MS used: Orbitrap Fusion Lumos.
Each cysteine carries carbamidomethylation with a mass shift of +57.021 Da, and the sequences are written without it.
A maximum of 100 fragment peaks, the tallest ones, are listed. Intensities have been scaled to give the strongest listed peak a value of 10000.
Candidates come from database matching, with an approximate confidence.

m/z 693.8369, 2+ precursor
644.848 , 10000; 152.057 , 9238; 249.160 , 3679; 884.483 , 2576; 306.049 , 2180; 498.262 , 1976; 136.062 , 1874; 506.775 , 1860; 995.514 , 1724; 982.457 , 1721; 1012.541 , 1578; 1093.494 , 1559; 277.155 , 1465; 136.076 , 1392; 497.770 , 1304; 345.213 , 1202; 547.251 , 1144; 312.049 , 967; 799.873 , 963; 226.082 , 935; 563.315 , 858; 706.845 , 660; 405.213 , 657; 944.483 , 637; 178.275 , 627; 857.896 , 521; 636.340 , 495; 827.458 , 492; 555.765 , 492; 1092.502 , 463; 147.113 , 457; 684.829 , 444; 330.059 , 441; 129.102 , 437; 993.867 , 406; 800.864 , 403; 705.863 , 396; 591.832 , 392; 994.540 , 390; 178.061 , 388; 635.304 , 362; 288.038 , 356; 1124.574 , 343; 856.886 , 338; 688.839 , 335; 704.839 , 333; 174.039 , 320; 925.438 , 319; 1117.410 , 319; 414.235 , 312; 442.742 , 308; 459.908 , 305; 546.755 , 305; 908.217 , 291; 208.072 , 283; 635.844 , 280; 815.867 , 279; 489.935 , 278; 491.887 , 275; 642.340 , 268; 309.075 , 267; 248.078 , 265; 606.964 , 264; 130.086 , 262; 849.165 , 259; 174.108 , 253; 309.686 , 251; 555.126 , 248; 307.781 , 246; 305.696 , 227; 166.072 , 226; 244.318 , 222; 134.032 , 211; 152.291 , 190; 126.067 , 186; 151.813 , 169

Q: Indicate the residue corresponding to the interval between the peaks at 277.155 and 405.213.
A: A residue mass of 128.059, that of glutamine (Q), matches the observed gap of 128.058.

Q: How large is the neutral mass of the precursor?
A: The value is 1385.659 Da, the product of (m/z − 1.00728) and 2.

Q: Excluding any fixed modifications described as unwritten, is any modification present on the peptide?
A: Yes, it is modified: phosphorylation on S9.

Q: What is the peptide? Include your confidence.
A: YIQGGKEVS[Phospho]PTK
Confidence: high, 99%
Lower-ranked matches: none

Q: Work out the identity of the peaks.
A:
mz,ion
129.102,y1-H2O
130.086,y1-NH3
136.076,immonium Y
147.113,y1
249.160,a2
277.155,b2
345.213,y3
405.213,b3
414.235,y4-H3PO4
442.742,y9-H3PO4^2
506.775,y10-H3PO4^2
546.755,y10-H2O^2
547.251,y10-NH3^2
555.765,y10^2
563.315,y11-H3PO4^2
642.340,y6-H3PO4
644.848,prec-H3PO4^2
684.829,prec-H2O^2
827.458,y8-H3PO4
884.483,y9-H3PO4
925.438,y8
944.483,b9-H3PO4
982.457,y9
1012.541,y10-H3PO4
1092.502,y10-H2O
1093.494,y10-NH3

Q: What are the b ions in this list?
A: b2 and b3.

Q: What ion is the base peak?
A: The annotation at m/z 644.848 is prec-H3PO4^2, which stands for the whole peptide after loss of phosphoric acid.

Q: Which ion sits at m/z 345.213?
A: m/z 345.213 represents y3, namely the last 3 residues (PTK), charge 1+.